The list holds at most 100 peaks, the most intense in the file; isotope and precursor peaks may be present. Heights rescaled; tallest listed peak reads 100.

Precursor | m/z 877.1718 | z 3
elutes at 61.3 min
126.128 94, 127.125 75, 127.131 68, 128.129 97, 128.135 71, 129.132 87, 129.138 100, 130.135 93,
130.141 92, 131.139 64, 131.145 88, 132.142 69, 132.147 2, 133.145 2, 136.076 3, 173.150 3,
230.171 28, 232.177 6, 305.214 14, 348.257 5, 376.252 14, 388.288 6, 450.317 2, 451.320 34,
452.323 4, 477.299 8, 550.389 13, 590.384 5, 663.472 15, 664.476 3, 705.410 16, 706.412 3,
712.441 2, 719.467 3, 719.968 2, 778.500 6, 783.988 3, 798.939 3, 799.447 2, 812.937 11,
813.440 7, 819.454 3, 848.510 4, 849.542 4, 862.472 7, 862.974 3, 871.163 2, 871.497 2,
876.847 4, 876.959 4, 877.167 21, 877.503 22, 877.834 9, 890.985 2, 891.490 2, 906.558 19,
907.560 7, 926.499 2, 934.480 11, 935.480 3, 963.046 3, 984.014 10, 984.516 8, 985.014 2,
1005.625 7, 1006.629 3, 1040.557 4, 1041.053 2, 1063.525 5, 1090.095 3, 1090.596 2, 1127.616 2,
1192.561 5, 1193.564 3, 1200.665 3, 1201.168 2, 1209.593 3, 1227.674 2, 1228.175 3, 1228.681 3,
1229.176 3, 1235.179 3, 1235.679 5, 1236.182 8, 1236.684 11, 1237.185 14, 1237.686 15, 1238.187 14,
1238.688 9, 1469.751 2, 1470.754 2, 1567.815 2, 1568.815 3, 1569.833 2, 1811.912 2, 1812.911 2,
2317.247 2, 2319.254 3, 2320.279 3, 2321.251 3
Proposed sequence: (+304.21)-ATLDNDEEK(+304.21)VGADIVK(+304.21) (99%)
PTMs: a TMTpro tag on the N-terminus, a TMTpro tag on K9 and a TMTpro tag on K16 | Mass error: +5.5 ppm | Backbone bonds with an ion: 15 of 15 | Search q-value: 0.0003 | Protein: Chaperonin 60 subunit beta 1, chloroplastic (CPN60B1, P21240) | Protein's organism: Arabidopsis thaliana | Residues whose order the peaks leave open: none
Peak labels:
reporter	126.128
reporter	127.125
reporter	127.131
reporter	128.129
reporter	128.135
reporter	129.132
reporter	129.138
reporter	130.135
reporter	130.141
reporter	131.139
reporter	131.145
reporter	132.142
reporter	132.147
reporter	133.145
cleaved tag	305.214
a1	348.257
b1	376.252
y1	451.320
y1 13C	452.323
b2	477.299
y2	550.389
b3	590.384
y3	663.472
y3 13C	664.476
b4	705.410
b4 13C	706.412
y8^2	719.467
y8^2 13C	719.968
y4	778.500
y9^2	783.988
b9^2	812.937
b9^2 13C	813.440
b5	819.454
y10^2	848.510
y5	849.542
b10^2	862.472
b10^2 13C	862.974
precursor-H2O^3	871.163
precursor-H2O^3 13C	871.497
precursor^3	877.167
precursor^3 13C	877.503
precursor^3 13C2	877.834
b11^2	890.985
b11^2 13C	891.490
y6	906.558
y6 13C	907.560
b12^2	926.499
b6	934.480
b6 13C	935.480
y12^2	963.046
b13^2	984.014
b13^2 13C	984.516
b13^2 13C2	985.014
y7	1005.625
y7 13C	1006.629
b14^2	1040.557
b14^2 13C	1041.053
b7	1063.525
b15^2	1090.095
b15^2 13C	1090.596
y15^2	1127.616
b8	1192.561
b8 13C	1193.564

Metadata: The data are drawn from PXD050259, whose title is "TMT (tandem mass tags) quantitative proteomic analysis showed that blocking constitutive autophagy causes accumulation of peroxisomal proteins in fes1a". In terms of species, the sample is from Arabidopsis thaliana. Experimental condition: material: seedlings; medium: MS solid medium. Protein digestion was performed with trypsin. Instrument: Q Exactive HF; fragmentation: HCD.